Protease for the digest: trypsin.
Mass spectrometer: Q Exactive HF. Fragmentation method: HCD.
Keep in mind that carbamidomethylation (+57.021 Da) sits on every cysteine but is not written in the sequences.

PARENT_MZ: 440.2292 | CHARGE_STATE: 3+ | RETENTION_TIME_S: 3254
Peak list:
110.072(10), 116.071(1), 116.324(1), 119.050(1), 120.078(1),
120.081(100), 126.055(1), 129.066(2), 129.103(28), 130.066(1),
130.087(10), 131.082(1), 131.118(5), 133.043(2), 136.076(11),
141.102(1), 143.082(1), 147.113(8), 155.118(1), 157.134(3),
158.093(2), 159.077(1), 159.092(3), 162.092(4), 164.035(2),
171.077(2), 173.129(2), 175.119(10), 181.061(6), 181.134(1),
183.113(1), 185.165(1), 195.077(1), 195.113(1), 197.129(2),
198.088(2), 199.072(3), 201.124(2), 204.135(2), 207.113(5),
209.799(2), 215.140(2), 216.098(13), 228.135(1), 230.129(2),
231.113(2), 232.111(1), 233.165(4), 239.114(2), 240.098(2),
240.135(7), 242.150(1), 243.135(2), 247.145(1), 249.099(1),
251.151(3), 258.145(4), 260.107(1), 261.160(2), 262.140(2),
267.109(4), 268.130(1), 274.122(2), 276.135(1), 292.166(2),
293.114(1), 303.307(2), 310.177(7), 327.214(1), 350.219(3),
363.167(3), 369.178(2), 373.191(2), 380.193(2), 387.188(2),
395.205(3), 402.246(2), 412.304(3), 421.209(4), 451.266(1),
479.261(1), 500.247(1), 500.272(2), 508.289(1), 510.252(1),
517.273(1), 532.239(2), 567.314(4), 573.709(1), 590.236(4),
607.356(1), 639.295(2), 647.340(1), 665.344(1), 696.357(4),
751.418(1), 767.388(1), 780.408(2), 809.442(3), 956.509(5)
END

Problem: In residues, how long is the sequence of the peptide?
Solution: Number of residues: 10.

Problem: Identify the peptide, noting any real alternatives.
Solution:
* FSQFLEKEYK - 99%

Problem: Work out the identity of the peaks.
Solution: imm F (120.081); y1-H2O (129.103); y1-NH3 (130.087); imm Y (136.076); y1 (147.113); int SQ-H2O (198.088); a2 (207.113); int LE-CO (215.140); int SQ (216.098); int FL-CO (233.165); int EK-H2O (240.135); int LE (243.135); int EK (258.145); int FL (261.160); int QF (276.135); y2-H2O (292.166); int EY (293.114); y2 (310.177); b3 (363.167); int EKE-H2O (369.178); int EKE (387.188); y3-H2O (421.209); int LEKE (500.272); y4 (567.314); y5 (696.357); y6 (809.442); y7 (956.509)

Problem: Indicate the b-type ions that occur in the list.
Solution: b3.

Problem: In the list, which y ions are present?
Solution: y1, y2, y4, y5, y6 and y7.

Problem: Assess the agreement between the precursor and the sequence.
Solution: The calculated m/z is 440.2274, so the error is +4.0 ppm.